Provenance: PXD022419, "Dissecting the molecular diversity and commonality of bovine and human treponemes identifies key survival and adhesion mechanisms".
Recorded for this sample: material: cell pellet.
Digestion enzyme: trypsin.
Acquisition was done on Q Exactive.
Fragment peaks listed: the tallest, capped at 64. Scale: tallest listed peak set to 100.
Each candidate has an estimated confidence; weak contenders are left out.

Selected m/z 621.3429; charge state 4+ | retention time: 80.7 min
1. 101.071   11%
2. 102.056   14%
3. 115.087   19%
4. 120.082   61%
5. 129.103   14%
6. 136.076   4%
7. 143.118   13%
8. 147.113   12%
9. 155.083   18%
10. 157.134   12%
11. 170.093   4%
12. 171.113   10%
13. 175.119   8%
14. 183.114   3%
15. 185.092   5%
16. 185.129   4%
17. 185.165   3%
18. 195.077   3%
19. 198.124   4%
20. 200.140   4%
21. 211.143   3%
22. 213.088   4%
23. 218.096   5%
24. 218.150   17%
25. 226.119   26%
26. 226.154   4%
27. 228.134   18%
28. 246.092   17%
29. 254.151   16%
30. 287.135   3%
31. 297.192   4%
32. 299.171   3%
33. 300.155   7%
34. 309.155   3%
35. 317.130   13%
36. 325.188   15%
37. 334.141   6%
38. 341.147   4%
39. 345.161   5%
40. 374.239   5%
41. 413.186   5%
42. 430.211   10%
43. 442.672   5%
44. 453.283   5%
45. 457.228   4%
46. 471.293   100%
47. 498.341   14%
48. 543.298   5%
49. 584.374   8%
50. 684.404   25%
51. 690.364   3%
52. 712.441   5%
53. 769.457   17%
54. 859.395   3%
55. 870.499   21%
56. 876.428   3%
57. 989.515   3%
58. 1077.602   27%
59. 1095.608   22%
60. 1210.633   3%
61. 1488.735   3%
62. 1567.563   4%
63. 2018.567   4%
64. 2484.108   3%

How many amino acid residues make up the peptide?
25 residues.

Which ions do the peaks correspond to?
147.11 is y1, 218.15 is y2, 374.24 is y4, 471.29 is y5, 584.37 is y6, 712.44 is y8, 769.46 is y9, 870.50 is y10, 1095.61 is y12, 1210.63 is y13, 228.13 is b2, 430.21 is b4, 543.30 is b5, 690.36 is b6, 876.43 is b8, 989.52 is b9, 129.10 is y1-H2O, 1077.60 is y12-H2O, 413.19 is b4-NH3, 859.40 is b8-NH3, 200.14 is a2, 143.12 is internal GL-CO, 155.08 is internal PG, 157.13 is internal AL-CO, 171.11 is internal GL, 185.09 is internal DP-CO, 185.13 is internal AL, 198.12 is internal PQ-CO, 211.14 is internal IP, 213.09 is internal DP, 218.10 is internal NM-CO, 226.12 is internal PQ, 246.09 is internal NM, 254.15 is internal PGV, 287.14 is internal QTG, 299.17 is internal GGAI, 300.16 is internal EGL, 317.13 is internal NMA, 325.19 is internal PGVA, 334.14 is internal FEG, 341.15 is internal DPQ, 101.07 is Imm-Q, 102.06 is Imm-E, 120.08 is Imm-F

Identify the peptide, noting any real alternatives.
INMALFEGLVAIDPQTGGAIPGVAK 99%

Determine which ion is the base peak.
m/z 471.293, ion y5, the last 5 residues (PGVAK), charge 1+.

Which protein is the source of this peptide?
Peptide ABC transporter substrate-binding protein (FUT82_11305, A0AAE6IUE4, Treponema phagedenis), residues 61 to 85; it is shared, with other genes numbering 1.

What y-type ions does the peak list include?
y1, y2, y4, y5, y6, y8, y9, y10, y12 and y13.